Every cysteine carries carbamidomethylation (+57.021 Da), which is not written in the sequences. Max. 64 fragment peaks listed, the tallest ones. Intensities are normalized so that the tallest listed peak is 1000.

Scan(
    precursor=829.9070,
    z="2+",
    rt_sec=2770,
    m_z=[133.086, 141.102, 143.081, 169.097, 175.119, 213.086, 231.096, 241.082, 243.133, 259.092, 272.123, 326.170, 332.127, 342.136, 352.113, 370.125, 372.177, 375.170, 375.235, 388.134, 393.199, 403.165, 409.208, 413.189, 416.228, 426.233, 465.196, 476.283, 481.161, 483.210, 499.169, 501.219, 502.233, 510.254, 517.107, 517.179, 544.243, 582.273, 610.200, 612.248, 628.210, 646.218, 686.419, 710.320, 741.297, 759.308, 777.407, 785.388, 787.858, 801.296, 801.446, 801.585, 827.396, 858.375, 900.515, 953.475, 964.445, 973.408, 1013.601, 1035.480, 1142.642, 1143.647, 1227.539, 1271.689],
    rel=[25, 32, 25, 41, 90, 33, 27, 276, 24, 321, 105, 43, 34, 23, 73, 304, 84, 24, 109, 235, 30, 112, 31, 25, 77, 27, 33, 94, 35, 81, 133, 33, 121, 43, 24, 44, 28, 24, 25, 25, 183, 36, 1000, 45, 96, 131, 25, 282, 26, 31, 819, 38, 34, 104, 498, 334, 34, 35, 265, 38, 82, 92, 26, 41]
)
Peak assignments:
mz,ion
175.119,y1
375.235,y3
476.283,y4
686.419,y6
801.446,y7
900.515,y8
1013.601,y9
1142.642,y10
1271.689,y11
259.092,b2
388.134,b3
517.179,b4
646.218,b5
759.308,b6
858.375,b7
973.408,b8
241.082,b2-H2O
370.125,b3-H2O
499.169,b4-H2O
628.210,b5-H2O
741.297,b6-H2O
231.096,a2
213.086,int DP
243.133,int EL
326.170,int DPL
372.177,int EEL
501.219,int EEEL
1143.647,y10 M+1
Shortlist:
* EEEEELVDPLTTVR, probability 99%
Molecular formula: C70H115N17O29
Precursor error: -3.1 ppm
Explained intensity: 72%
Bond coverage: 10 of 13
Stretches of unproven order: P9-L10, T12-V13

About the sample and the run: Taxon: Homo sapiens. How were the ions fragmented? By HCD.